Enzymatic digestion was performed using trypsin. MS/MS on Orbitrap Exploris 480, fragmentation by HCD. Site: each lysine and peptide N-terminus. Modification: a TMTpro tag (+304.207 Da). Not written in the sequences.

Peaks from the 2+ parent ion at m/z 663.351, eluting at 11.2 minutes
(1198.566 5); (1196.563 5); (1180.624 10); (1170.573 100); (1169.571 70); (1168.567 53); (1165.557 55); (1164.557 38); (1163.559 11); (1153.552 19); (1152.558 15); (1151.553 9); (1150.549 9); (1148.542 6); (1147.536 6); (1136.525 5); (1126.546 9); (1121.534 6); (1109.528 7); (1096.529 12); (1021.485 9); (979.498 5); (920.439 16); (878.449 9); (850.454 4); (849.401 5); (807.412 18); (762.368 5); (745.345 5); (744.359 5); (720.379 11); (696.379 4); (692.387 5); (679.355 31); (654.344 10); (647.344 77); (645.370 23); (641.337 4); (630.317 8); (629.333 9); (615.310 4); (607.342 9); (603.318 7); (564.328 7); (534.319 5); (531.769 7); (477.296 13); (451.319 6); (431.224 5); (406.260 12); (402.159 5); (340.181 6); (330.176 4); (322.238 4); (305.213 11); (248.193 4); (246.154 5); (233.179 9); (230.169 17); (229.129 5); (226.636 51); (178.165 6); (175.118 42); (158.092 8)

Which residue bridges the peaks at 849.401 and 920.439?
Here the gap is 71.038, a match for alanine (A) with its residue mass of 71.037.

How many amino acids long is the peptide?
10 residues in total.

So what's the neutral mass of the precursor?
Take the m/z, subtract 1.00728, multiply what remains by 2, and you get 1324.687 Da.

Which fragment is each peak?
175.118 y1
246.154 y2
647.344 y6
762.368 y7
849.401 y8
920.439 y9
406.260 b1
477.296 b2
564.328 b3
679.355 b4
807.412 b5
878.449 b6
979.498 b7
158.092 y1-NH3
229.129 y2-NH3
330.176 y3-NH3
431.224 y4-NH3
629.333 y6-H2O
630.317 y6-NH3
744.359 y7-H2O
745.345 y7-NH3
850.454 a6
654.344 p-H2O++
402.159 int(ASDQ)
305.213 whole tag

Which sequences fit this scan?
TASDQATTAR (prob. 0.99)

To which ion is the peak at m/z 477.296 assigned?
The ion b2 accounts for m/z 477.296: the first 2 residues (TA), charge 1+.

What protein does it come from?
Eukaryotic translation initiation factor 4E type 2 (Eif4e2, Q8BMB3), residues 186 to 195.

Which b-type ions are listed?
b1, b2, b3, b4, b5, b6 and b7.

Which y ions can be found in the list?
y1, y2, y6, y7, y8 and y9.